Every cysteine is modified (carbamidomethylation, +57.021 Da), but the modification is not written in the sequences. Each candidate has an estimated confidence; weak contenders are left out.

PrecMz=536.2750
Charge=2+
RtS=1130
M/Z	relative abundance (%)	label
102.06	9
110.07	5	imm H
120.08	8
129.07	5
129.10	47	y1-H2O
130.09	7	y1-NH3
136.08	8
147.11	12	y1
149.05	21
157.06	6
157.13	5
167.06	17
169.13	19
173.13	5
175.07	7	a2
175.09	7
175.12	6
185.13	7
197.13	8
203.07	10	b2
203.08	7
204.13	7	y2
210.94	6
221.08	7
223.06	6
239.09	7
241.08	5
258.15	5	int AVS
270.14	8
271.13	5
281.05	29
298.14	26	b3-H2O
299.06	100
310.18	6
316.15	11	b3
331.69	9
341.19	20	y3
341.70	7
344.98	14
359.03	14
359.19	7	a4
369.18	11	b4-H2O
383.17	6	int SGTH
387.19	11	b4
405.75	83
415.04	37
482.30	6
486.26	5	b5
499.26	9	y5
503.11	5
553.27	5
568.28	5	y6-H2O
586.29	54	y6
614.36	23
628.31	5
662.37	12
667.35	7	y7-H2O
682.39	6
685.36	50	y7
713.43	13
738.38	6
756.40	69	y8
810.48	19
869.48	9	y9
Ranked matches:
* N(deam)SIAVSGTHGK: almost certain
Bonds covered: 8 of 10; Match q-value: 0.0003; Organism: Clostridioides difficile; Order not shown by the fragments: N1-S2, G7-T8

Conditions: Sample organism: Clostridioides difficile 630. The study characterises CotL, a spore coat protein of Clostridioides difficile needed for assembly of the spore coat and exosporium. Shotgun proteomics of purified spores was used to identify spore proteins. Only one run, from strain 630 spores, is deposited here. Sample conditions: strain: 630; material: spores; extract: total spore proteins, urea 8 M. Peptides were generated by digestion with trypsin. Setup: Q Exactive HF, HCD.